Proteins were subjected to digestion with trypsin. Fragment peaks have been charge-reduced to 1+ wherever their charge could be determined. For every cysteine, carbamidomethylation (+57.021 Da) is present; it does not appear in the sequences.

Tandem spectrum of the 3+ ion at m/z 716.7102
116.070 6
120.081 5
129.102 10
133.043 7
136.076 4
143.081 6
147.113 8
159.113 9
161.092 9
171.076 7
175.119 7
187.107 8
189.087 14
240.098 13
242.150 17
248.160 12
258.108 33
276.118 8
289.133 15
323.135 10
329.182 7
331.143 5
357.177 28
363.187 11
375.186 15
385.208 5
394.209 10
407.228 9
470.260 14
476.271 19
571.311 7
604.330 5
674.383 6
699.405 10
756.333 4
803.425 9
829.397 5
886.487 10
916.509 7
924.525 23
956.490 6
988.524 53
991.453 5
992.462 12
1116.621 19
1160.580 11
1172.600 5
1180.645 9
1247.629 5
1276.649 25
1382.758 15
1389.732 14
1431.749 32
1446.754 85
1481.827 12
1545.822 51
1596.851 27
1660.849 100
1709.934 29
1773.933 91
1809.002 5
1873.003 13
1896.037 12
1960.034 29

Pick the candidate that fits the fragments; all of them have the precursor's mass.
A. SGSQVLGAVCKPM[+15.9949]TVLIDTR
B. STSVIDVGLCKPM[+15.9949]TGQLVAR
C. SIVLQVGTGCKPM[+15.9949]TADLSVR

Result: B, STSVIDVGLCKPM[+15.9949]TGQLVAR. In terms of matched b and y ions, the counts are 1 for A, 14 for B and 1 for C.

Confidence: 99%
Marked peaks:
ion	m/z
immonium C(cam)	133.043
internal-SV-CO	159.113
a2	161.092
b2-H2O	171.076
y1	175.119
internal-SV	187.107
b2	189.087
internal-QL	242.150
b3-H2O	258.108
b3	276.118
internal-CK	289.133
internal-GLC	331.143
b4-H2O	357.177
b4	375.186
internal-IDVG	385.208
b5-H2O	470.260
y9-CH4SO	924.525
y9	988.524
y10	1116.621
y11	1276.649
y13-CH4SO	1382.758
y12	1389.732
y13	1446.754
y14-CH4SO	1481.827
y14	1545.822
y15-CH4SO	1596.851
y15	1660.849
y16-CH4SO	1709.934
y16	1773.933
y17-CH4SO	1809.002
y17	1873.003
y18-CH4SO	1896.037
y18	1960.034